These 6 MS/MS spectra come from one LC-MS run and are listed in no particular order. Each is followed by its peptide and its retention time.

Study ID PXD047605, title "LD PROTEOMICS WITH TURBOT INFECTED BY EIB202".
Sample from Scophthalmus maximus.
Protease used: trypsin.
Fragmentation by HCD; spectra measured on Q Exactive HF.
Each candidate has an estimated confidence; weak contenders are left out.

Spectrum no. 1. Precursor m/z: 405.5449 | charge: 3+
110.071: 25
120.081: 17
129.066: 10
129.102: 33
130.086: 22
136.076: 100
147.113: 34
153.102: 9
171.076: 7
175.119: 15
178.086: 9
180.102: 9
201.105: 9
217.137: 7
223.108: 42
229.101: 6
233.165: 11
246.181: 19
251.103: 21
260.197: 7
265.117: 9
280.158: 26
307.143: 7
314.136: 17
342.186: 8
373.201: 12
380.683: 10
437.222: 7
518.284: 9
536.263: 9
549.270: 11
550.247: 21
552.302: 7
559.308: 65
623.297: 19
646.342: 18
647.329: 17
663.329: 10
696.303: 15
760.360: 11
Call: PMIIHSGGTSSK
How sure: 99%
Assigned peaks:
110.071: 25 [immonium H]
120.081: 17 [none]
129.066: 10 [none]
129.102: 33 [y1-H2O]
130.086: 22 [y1-NH3]
136.076: 100 [none]
147.113: 34 [y1]
153.102: 9 [none]
171.076: 7 [none]
175.119: 15 [none]
178.086: 9 [none]
180.102: 9 [none]
201.105: 9 [a2]
217.137: 7 [none]
223.108: 42 [none]
229.101: 6 [b2]
233.165: 11 [none]
246.181: 19 [none]
251.103: 21 [none]
260.197: 7 [none]
265.117: 9 [none]
280.158: 26 [none]
307.143: 7 [none]
314.136: 17 [none]
342.186: 8 [b3]
373.201: 12 [none]
380.683: 10 [y8²⁺]
437.222: 7 [y9²⁺]
518.284: 9 [none]
536.263: 9 [y6]
549.270: 11 [none]
550.247: 21 [none]
552.302: 7 [none]
559.308: 65 [none]
623.297: 19 [y7]
646.342: 18 [none]
647.329: 17 [none]
663.329: 10 [none]
696.303: 15 [none]
760.360: 11 [y8]
tR = 6.7 min

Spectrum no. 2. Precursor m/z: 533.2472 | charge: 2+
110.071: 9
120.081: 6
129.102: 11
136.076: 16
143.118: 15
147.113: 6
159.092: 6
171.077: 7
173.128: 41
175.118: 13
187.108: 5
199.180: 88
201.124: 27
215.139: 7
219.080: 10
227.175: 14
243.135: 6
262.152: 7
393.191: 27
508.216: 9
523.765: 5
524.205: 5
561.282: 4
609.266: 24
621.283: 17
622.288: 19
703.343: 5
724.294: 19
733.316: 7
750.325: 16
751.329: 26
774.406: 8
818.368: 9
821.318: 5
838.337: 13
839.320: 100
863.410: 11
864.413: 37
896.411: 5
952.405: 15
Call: LIDDTN(deam)MSR
How sure: 99%
Assigned peaks:
110.071: 9 [none]
120.081: 6 [none]
129.102: 11 [none]
136.076: 16 [none]
143.118: 15 [none]
147.113: 6 [none]
159.092: 6 [none]
171.077: 7 [none]
173.128: 41 [none]
175.118: 13 [y1]
187.108: 5 [none]
199.180: 88 [a2]
201.124: 27 [none]
215.139: 7 [none]
219.080: 10 [int MS]
227.175: 14 [b2]
243.135: 6 [none]
262.152: 7 [y2]
393.191: 27 [y3]
508.216: 9 [y4]
523.765: 5 [none]
524.205: 5 [none]
561.282: 4 [none]
609.266: 24 [y5]
621.283: 17 [none]
622.288: 19 [none]
703.343: 5 [none]
724.294: 19 [y6]
733.316: 7 [none]
750.325: 16 [none]
751.329: 26 [none]
774.406: 8 [none]
818.368: 9 [none]
821.318: 5 [none]
838.337: 13 [none]
839.320: 100 [y7]
863.410: 11 [none]
864.413: 37 [none]
896.411: 5 [none]
952.405: 15 [y8]
tR = 14.2 min

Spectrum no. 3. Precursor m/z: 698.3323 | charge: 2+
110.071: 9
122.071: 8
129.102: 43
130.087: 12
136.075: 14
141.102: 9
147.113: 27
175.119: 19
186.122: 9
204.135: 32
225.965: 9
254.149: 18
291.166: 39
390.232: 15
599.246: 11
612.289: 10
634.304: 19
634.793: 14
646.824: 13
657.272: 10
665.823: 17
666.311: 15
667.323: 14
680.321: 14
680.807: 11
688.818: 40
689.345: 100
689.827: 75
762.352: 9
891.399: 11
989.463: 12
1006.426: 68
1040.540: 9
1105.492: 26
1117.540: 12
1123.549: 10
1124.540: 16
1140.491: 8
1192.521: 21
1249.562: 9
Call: RGAFSNEEDVSGK
How sure: 99%
Assigned peaks:
110.071: 9 [none]
122.071: 8 [none]
129.102: 43 [y1-H2O]
130.087: 12 [y1-NH3]
136.075: 14 [none]
141.102: 9 [none]
147.113: 27 [y1]
175.119: 19 [none]
186.122: 9 [y2-H2O]
204.135: 32 [y2]
225.965: 9 [none]
254.149: 18 [none]
291.166: 39 [y3]
390.232: 15 [y4]
599.246: 11 [none]
612.289: 10 [none]
634.304: 19 [y6]
634.793: 14 [none]
646.824: 13 [none]
657.272: 10 [none]
665.823: 17 [none]
666.311: 15 [none]
667.323: 14 [none]
680.321: 14 [none]
680.807: 11 [none]
688.818: 40 [none]
689.345: 100 [none]
689.827: 75 [none]
762.352: 9 [b7]
891.399: 11 [b8]
989.463: 12 [none]
1006.426: 68 [b9]
1040.540: 9 [none]
1105.492: 26 [b10]
1117.540: 12 [none]
1123.549: 10 [none]
1124.540: 16 [none]
1140.491: 8 [none]
1192.521: 21 [b11]
1249.562: 9 [none]
tR = 6.0 min

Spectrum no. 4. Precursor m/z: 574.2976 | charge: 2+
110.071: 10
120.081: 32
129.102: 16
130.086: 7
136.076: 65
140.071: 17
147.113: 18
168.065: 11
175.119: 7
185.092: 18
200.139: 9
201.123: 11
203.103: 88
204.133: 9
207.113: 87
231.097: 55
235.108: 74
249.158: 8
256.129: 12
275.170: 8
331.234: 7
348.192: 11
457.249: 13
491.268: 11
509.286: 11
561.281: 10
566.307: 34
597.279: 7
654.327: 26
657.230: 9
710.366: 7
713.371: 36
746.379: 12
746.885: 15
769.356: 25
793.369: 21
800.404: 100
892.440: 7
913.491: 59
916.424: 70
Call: AYLSFGPHAGK
How sure: 99%
Assigned peaks:
110.071: 10 [immonium H]
120.081: 32 [immonium F]
129.102: 16 [y1-H2O]
130.086: 7 [y1-NH3]
136.076: 65 [immonium Y]
140.071: 17 [none]
147.113: 18 [y1]
168.065: 11 [none]
175.119: 7 [none]
185.092: 18 [none]
200.139: 9 [none]
201.123: 11 [int LS]
203.103: 88 [none]
204.133: 9 [y2]
207.113: 87 [a2]
231.097: 55 [none]
235.108: 74 [b2]
249.158: 8 [none]
256.129: 12 [none]
275.170: 8 [y3]
331.234: 7 [none]
348.192: 11 [b3]
457.249: 13 [y9²⁺]
491.268: 11 [none]
509.286: 11 [y5]
561.281: 10 [none]
566.307: 34 [y6]
597.279: 7 [none]
654.327: 26 [none]
657.230: 9 [none]
710.366: 7 [none]
713.371: 36 [y7]
746.379: 12 [none]
746.885: 15 [none]
769.356: 25 [none]
793.369: 21 [none]
800.404: 100 [y8]
892.440: 7 [none]
913.491: 59 [y9]
916.424: 70 [none]
tR = 26.7 min

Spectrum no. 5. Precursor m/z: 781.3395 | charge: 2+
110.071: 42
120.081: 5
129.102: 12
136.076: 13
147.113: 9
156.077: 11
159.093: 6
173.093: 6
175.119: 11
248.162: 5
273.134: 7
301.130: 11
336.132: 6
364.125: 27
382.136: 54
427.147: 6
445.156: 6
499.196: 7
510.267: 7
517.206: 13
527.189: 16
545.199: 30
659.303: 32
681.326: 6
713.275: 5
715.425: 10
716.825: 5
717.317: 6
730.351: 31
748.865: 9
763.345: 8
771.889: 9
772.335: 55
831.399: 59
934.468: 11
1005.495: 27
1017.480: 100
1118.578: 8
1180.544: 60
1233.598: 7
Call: EDHYWTGYFTSR
How sure: 99%
Assigned peaks:
110.071: 42 [immonium H]
120.081: 5 [immonium F]
129.102: 12 [none]
136.076: 13 [immonium Y]
147.113: 9 [none]
156.077: 11 [none]
159.093: 6 [immonium W]
173.093: 6 [none]
175.119: 11 [y1]
248.162: 5 [none]
273.134: 7 [int HY-CO]
301.130: 11 [int HY]
336.132: 6 [none]
364.125: 27 [b3-H2O]
382.136: 54 [b3]
427.147: 6 [none]
445.156: 6 [none]
499.196: 7 [none]
510.267: 7 [y4]
517.206: 13 [a4]
527.189: 16 [b4-H2O]
545.199: 30 [b4]
659.303: 32 [y10²⁺]
681.326: 6 [none]
713.275: 5 [b5-H2O]
715.425: 10 [none]
716.825: 5 [none]
717.317: 6 [none]
730.351: 31 [y6]
748.865: 9 [none]
763.345: 8 [none]
771.889: 9 [none]
772.335: 55 [precursor-H2O²⁺]
831.399: 59 [y7]
934.468: 11 [none]
1005.495: 27 [none]
1017.480: 100 [y8]
1118.578: 8 [none]
1180.544: 60 [y9]
1233.598: 7 [none]
tR = 34.7 min

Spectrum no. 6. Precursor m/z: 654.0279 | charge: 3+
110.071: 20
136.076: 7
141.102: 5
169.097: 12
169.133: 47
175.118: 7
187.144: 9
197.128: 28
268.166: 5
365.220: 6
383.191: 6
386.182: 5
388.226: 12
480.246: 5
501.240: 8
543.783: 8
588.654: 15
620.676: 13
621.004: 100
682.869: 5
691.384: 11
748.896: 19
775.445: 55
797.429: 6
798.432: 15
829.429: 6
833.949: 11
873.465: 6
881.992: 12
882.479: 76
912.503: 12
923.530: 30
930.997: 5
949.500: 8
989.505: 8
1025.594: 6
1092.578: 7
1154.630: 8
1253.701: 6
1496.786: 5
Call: VPPAVN(deam)QVELHPYLVQR
How sure: 98%
Assigned peaks:
110.071: 20 [immonium H]
136.076: 7 [immonium Y]
141.102: 5 [int PA-CO]
169.097: 12 [int PA]
169.133: 47 [a2]
175.118: 7 [y1]
187.144: 9 [none]
197.128: 28 [b2]
268.166: 5 [int PAV]
365.220: 6 [b4]
383.191: 6 [int PAVN(deam)]
386.182: 5 [none]
388.226: 12 [y6²⁺]
480.246: 5 [int PPAVN(deam)]
501.240: 8 [none]
543.783: 8 [none]
588.654: 15 [y15³⁺]
620.676: 13 [none]
621.004: 100 [y16³⁺]
682.869: 5 [y11-NH3²⁺]
691.384: 11 [y11²⁺]
748.896: 19 [y12²⁺]
775.445: 55 [y6]
797.429: 6 [none]
798.432: 15 [y13²⁺]
829.429: 6 [none]
833.949: 11 [y14²⁺]
873.465: 6 [y15-H2O²⁺]
881.992: 12 [none]
882.479: 76 [y15²⁺]
912.503: 12 [y7]
923.530: 30 [none]
930.997: 5 [y16²⁺]
949.500: 8 [none]
989.505: 8 [none]
1025.594: 6 [y8]
1092.578: 7 [none]
1154.630: 8 [y9]
1253.701: 6 [y10]
1496.786: 5 [y12]
tR = 43.1 min